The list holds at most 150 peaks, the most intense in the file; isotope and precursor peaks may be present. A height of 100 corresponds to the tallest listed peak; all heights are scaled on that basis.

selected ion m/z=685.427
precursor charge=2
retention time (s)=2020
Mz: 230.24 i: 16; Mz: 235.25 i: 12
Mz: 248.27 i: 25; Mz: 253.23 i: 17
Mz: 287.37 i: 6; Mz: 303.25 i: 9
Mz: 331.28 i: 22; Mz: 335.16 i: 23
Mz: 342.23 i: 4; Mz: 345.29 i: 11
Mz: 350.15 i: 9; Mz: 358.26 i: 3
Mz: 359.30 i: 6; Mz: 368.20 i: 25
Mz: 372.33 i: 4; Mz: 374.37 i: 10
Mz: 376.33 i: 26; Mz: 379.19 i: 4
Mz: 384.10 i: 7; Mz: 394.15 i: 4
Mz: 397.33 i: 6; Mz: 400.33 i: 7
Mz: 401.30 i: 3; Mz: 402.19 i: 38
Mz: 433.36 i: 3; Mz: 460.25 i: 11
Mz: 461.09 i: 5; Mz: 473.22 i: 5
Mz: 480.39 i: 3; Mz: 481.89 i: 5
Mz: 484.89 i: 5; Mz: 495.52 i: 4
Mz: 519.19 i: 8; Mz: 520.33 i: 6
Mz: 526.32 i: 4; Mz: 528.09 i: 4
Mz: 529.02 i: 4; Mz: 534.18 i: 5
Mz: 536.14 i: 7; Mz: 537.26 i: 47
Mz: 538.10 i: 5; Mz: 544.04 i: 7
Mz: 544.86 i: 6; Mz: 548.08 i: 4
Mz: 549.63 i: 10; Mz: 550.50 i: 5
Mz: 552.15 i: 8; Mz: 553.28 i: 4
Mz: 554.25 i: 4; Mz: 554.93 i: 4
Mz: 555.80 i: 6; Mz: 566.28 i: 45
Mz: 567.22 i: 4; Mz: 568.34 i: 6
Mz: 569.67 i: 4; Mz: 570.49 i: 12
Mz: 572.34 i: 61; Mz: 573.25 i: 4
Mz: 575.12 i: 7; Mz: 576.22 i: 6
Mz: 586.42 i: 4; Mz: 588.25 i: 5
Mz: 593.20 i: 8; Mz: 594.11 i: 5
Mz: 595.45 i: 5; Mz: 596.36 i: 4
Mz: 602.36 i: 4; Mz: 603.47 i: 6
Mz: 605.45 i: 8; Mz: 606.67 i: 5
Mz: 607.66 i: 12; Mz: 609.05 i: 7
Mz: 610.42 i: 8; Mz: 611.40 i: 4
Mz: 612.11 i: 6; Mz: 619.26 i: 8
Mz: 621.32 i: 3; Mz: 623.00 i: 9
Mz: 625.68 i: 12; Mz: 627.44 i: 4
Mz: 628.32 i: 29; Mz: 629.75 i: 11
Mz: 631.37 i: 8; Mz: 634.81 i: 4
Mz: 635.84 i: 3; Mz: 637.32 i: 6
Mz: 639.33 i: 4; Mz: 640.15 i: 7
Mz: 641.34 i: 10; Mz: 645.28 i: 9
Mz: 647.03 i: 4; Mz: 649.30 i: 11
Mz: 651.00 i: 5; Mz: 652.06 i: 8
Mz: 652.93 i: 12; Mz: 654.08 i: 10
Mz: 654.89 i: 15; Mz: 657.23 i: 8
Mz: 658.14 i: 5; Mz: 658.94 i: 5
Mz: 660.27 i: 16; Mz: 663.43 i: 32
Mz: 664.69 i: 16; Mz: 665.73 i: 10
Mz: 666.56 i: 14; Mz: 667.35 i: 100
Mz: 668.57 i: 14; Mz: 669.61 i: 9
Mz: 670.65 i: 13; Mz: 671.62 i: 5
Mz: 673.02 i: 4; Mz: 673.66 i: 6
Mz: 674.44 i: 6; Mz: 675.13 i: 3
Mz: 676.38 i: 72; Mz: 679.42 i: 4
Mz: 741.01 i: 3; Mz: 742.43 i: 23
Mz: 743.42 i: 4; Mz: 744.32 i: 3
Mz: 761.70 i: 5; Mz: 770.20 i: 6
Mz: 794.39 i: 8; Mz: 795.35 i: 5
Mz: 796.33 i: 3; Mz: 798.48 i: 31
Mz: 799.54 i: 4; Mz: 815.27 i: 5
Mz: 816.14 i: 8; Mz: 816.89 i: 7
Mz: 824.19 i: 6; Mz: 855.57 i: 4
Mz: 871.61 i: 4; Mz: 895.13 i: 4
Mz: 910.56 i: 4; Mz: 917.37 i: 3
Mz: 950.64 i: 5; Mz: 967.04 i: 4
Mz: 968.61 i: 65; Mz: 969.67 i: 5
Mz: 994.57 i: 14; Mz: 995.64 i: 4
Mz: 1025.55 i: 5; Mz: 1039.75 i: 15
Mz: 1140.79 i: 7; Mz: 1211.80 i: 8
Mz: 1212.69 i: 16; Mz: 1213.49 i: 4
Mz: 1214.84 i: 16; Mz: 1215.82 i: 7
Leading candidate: (tmt)-TAPEK(ac)PVK(tmt) [90%]
Calculated monoisotopic mass: 1368.8382 Da | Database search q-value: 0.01 | Taxon: Homo sapiens | Order not fixed by the main ion series: P6-V7
Ions assigned:
| m/z | ion |
|---|---|
| 376.33 | y1 |
| 572.34 | y3 |
| 742.43 | y4 |
| 871.61 | y5 |
| 968.61 | y6 |
| 1039.75 | y7 |
| 331.28 | b1 |
| 402.19 | b2 |
| 628.32 | b4 |
| 798.48 | b5 |
| 994.57 | b7 |
| 610.42 | b4-18 |
| 303.25 | a1 |
| 374.37 | a2 |
| 676.38 | p-18^2 |
| 573.25 | y3 isotope |
| 611.40 | b4-18 isotope |
| 743.42 | y4 isotope |
| 799.54 | b5 isotope |
| 969.67 | y6 isotope |
| 995.64 | b7 isotope |

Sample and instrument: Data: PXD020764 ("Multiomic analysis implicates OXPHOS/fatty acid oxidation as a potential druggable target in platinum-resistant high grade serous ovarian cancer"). The origin of the sample is Homo sapiens. Recorded for this sample: material: cells; health: high grade serous ovarian cancer; extract: acetyl-lysine peptide enrichment (acetylome); multiplexed conditions: cell line pairs (platinum-sensitive and resistant), carboplatin 8 h, 24 h or vehicle, plus bridge channel. Peptides were produced with trypsin as the protease. Setup: Orbitrap Fusion, CID. Fragment masses are of low resolution, good to about 0.5 m/z.